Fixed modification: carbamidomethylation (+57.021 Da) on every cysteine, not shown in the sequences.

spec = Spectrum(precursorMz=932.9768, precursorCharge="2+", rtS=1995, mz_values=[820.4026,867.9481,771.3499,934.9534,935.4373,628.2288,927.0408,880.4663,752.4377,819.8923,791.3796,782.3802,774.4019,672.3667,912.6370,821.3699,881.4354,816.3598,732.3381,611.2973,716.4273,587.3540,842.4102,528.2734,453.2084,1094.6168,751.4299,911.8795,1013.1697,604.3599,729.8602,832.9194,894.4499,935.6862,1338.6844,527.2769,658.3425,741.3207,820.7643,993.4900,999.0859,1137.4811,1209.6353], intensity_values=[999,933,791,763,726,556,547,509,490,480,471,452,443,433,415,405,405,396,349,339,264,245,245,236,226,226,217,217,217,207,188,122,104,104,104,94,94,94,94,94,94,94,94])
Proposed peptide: LLGGGEEDTIEFTIDKK (moderate, 70%); or LIGGGEEDTIEFTIDKK (very weak, 30%)
Mass alone cannot separate the I and L versions.
Identified fragments for the first candidate: 527.2769 b(6)+; 604.3599 y(5)+; 751.4299 y(6)+; 771.3499 b(8)+; 782.3802 y(14)-H2O++; 791.3796 y(14)++; 819.8923 y(15)++; 880.4663 y(7)+; 1094.6168 y(9)+; 1209.6353 y(10)+; 1338.6844 y(11)+

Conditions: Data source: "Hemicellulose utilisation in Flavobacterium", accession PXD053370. Sample species: Flavobacterium sp. F52. Sample details: strain: DSM2064 (UW101); material: whole cells; medium: minimal A medium with glucose. For digestion, trypsin was used. These spectra were measured on Orbitrap Fusion.